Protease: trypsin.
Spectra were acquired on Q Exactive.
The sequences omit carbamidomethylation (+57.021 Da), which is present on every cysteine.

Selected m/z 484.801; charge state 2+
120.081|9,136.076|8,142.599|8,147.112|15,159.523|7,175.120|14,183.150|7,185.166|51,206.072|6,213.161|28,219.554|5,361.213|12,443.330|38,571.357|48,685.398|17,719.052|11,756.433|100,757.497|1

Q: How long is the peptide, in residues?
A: 9 residues long.

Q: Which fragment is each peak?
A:
y1 +R	175.120
y3 +SV	361.213
y5 +PI	571.357
y6 +N	685.398
y7 +A	756.433
b2 +VI	213.161
a2	185.166

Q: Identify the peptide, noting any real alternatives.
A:
* VIANPISVR	0.99

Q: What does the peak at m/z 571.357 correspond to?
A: The ion at m/z 571.357 is y5, corresponding to the last 5 residues (PISVR), charge 1+.

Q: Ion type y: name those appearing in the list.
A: y1, y3, y5, y6 and y7.

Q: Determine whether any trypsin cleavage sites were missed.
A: Missed cleavages: none.

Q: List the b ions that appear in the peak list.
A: b2.